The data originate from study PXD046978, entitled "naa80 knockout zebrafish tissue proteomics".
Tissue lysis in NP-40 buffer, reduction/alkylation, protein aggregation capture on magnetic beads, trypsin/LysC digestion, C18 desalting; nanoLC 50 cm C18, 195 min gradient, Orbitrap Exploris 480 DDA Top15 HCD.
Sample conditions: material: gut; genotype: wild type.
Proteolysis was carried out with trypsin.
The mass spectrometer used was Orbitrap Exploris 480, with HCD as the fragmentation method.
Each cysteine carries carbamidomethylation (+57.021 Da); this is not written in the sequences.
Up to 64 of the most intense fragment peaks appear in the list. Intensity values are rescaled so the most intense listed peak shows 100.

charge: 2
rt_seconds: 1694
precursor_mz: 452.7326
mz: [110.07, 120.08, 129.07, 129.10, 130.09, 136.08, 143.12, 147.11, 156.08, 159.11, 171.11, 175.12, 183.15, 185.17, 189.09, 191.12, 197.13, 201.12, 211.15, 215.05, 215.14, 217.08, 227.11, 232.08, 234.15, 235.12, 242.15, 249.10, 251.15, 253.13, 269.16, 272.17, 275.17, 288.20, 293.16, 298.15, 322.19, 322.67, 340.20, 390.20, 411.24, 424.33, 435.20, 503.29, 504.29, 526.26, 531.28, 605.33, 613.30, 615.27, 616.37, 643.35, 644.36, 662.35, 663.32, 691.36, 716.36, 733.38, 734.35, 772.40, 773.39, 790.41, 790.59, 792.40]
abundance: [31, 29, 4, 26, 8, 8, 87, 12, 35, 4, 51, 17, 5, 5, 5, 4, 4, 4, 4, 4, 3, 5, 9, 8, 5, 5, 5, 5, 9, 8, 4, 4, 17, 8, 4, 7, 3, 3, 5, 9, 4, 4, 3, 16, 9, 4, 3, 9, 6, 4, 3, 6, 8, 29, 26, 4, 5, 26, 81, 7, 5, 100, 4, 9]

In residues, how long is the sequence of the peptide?
Residue count: 9.

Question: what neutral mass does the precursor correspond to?
That works out to 903.451 Da: (m/z − 1.00728) × 2.

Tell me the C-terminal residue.
K, that is, lysine.

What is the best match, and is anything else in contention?
AVACLDGAK
Confidence: 99%

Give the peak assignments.
y1-H2O 129.10
y1-NH3 130.09
a2 143.12
y1 147.11
b2 171.11
y2-NH3 201.12
b3 242.15
y3 275.17
y4 390.20
y5 503.29
y6 663.32
y7 734.35

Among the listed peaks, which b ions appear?
b2 and b3.

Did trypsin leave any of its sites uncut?
No missed cleavages.